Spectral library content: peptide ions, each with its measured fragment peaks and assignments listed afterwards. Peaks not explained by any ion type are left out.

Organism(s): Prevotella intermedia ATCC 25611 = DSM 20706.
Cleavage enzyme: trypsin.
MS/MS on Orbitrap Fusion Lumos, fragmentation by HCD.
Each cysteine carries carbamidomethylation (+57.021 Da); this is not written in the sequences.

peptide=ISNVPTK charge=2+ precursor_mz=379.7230
ion at 70.065, 4.5 [P immonium]
ion at 72.080, 1.5 [V immonium]
ion at 84.080, 5.0 [K-NH3 immonium]
ion at 86.096, 100.0 [L/I immonium]
ion at 87.055, 3.4 [N immonium]
ion at 129.102, 10.1 [y1-H2O]
ion at 130.086, 3.6 [y1-NH3]
ion at 147.112, 12.4 [y1]
ion at 171.113, 3.0 [internal PT-CO]
ion at 173.128, 12.0 [a2]
ion at 199.107, 5.9 [internal PT]
ion at 201.123, 4.8 [b2]
ion at 202.082, 16.5 [internal SN]
ion at 230.150, 2.7 [y2-H2O]
ion at 248.160, 10.1 [y2]
ion at 297.155, 1.6 [b3-H2O]
ion at 301.150, 4.0 [internal SNV]
ion at 315.166, 1.7 [b3]
ion at 327.202, 7.7 [y3-H2O]
ion at 345.212, 84.7 [y3]
ion at 444.281, 7.5 [y4]
ion at 541.296, 1.4 [y5-NH3]
ion at 558.323, 6.9 [y5]
ion at 627.347, 2.5 [y6-H2O]
ion at 628.329, 3.0 [y6-NH3]
ion at 645.355, 38.0 [y6]
Reliability: 99%

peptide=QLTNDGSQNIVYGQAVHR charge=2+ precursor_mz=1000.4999
ion at 175.119, 27.1 [y1]
ion at 214.154, 24.4 [a2]
ion at 224.139, 7.5 [b2-H2O]
ion at 242.150, 14.5 [b2]
ion at 295.151, 7.6 [y2-NH3]
ion at 312.177, 34.3 [y2]
ion at 325.186, 7.6 [b3-H2O]
ion at 331.124, 10.8 [internal TND]
ion at 411.246, 8.6 [y3]
ion at 482.282, 18.0 [y4]
ion at 554.256, 10.2 [b5-H2O]
ion at 555.242, 13.6 [b5-NH3]
ion at 667.363, 76.2 [y6]
ion at 813.404, 6.9 [y7-NH3]
ion at 826.369, 6.7 [b8-H2O]
ion at 830.425, 93.8 [y7]
ion at 929.493, 100.0 [y8]
ion at 941.397, 12.5 [b9-NH3]
ion at 991.496, 34.2 [prec-H2O^2]
ion at 991.992, 55.6 [prec-NH3^2]
ion at 1042.577, 25.0 [y9]
ion at 1054.477, 17.1 [b10-NH3]
ion at 1156.618, 42.6 [y10]
ion at 1267.652, 8.8 [y11-NH3]
ion at 1284.674, 25.7 [y11]
ion at 1371.713, 13.3 [y12]
ion at 1428.732, 43.4 [y13]
ion at 1543.761, 17.0 [y14]
ion at 1657.799, 14.6 [y15]
ion at 1758.848, 16.0 [y16]
Reliability: 99%

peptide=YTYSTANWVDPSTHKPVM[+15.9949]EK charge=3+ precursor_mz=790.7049
ion at 129.102, 37.7 [y1-H2O]
ion at 136.075, 100.0 [Y immonium]
ion at 237.123, 80.2 [a2]
ion at 247.108, 24.4 [b2-H2O]
ion at 265.118, 30.2 [b2]
ion at 410.171, 18.1 [b3-H2O]
ion at 423.194, 13.7 [y3]
ion at 551.292, 21.7 [internal PSTHK]
ion at 553.300, 20.4 [y10-CH4SO^2]
ion at 555.313, 28.2 [y5-CH4SO]
ion at 585.302, 76.7 [y10^2]
ion at 619.311, 45.5 [y5]
ion at 747.409, 13.7 [y6]
ion at 785.396, 23.4 [y13^2]
ion at 842.407, 32.2 [y14^2]
ion at 877.929, 17.3 [y15^2]
ion at 971.967, 28.9 [y17^2]
ion at 1053.500, 21.3 [y18^2]
ion at 1053.999, 32.1 [y18^2+i]
ion at 1105.599, 24.1 [y10-CH4SO]
ion at 1169.596, 68.2 [y10]
ion at 1284.620, 34.2 [y11]
Reliability: 99%

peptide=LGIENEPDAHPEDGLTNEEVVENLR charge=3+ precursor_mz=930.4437
ion at 110.071, 18.0 [H immonium]
ion at 143.118, 11.8 [a2]
ion at 171.112, 26.5 [b2]
ion at 209.103, 13.7 [internal AH]
ion at 243.133, 11.4 [internal IE]
ion at 244.093, 14.7 [internal EN]
ion at 284.196, 16.7 [b3]
ion at 300.155, 11.0 [internal GIE]
ion at 402.246, 20.1 [y3]
ion at 413.239, 15.8 [b4]
ion at 421.182, 31.8 [internal PDAH]
ion at 531.288, 22.7 [y4]
ion at 630.357, 46.7 [y5]
ion at 729.425, 44.3 [y6]
ion at 857.420, 17.7 [y15^2]
ion at 857.919, 25.3 [y15^2+i]
ion at 858.466, 38.9 [y7]
ion at 916.939, 13.1 [y16-H2O^2]
ion at 925.946, 12.8 [y16^2]
ion at 961.463, 15.3 [y17^2]
ion at 987.509, 23.2 [y8]
ion at 1058.996, 12.3 [y19-NH3^2]
ion at 1059.495, 20.0 [y19-NH3^2+i]
ion at 1067.504, 57.5 [y19^2]
ion at 1076.499, 14.7 [b10]
ion at 1101.551, 30.0 [y9]
ion at 1123.019, 16.3 [y20-H2O^2]
ion at 1189.046, 20.1 [y21^2]
ion at 1189.547, 42.3 [y21^2+i]
ion at 1202.597, 40.1 [y10]
ion at 1244.561, 13.3 [y22-H2O^2]
ion at 1253.568, 19.1 [y22^2]
ion at 1338.618, 11.2 [y24^2]
ion at 1372.703, 36.1 [y12]
ion at 1487.732, 10.9 [y13]
ion at 1488.725, 13.4 [y13+i]
ion at 1713.823, 100.0 [y15]
Reliability: 99%